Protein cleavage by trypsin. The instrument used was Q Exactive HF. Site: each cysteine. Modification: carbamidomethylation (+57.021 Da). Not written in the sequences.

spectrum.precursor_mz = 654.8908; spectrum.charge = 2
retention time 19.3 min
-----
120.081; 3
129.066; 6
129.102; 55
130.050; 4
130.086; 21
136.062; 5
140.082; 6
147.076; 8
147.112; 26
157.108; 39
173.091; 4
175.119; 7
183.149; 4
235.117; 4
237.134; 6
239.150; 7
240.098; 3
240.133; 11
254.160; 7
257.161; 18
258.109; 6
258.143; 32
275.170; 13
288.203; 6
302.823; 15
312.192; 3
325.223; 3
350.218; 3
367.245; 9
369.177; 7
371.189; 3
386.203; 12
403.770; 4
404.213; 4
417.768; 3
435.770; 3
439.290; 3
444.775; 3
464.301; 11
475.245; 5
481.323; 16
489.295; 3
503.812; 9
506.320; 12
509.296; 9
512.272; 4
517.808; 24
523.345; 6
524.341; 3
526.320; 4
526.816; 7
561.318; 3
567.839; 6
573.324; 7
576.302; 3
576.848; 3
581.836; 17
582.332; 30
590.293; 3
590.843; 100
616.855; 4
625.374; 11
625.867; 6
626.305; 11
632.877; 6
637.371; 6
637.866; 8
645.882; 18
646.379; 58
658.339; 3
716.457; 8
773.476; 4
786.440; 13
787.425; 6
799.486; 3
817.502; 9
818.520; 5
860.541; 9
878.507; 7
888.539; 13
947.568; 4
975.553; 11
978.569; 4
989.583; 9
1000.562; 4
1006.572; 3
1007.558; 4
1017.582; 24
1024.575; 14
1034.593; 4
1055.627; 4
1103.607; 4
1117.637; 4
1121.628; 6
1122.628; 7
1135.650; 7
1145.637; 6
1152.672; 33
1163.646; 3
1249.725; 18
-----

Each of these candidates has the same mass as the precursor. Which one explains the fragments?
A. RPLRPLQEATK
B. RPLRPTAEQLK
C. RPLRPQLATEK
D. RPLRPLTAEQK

Choose D, RPLRPLTAEQK. Matched b and y ions stand at 10 for A, 9 for B, 10 for C and 16 for D.

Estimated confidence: 99%
Interpreted peaks:
129.102  y1-H2O
130.086  y1-NH3
147.112  y1
173.091  internal TA
237.134  b2-NH3
240.098  internal EQ-H2O
254.160  b2
257.161  y2-H2O
258.109  internal EQ
258.143  y2-NH3
275.170  y2
312.192  internal PLT
350.218  b3-NH3
367.245  b3
386.203  y3-H2O
404.213  y3
417.768  b7++
444.775  b8-NH3++
475.245  y4
506.320  b4-NH3
509.296  b9-NH3++
512.272  internal PLTAE
517.808  b9++
523.345  b4
567.839  y10-H2O++
573.324  b10-NH3++
576.302  y5
576.848  y10++
581.836  b10++
645.882  parent-H2O++
646.379  parent-NH3++
716.457  b6-NH3
786.440  y7
817.502  b7-NH3
888.539  b8-NH3
1017.582  b9-NH3
1034.593  b9
1055.627  y9
1135.650  y10-NH3
1145.637  b10-NH3
1152.672  y10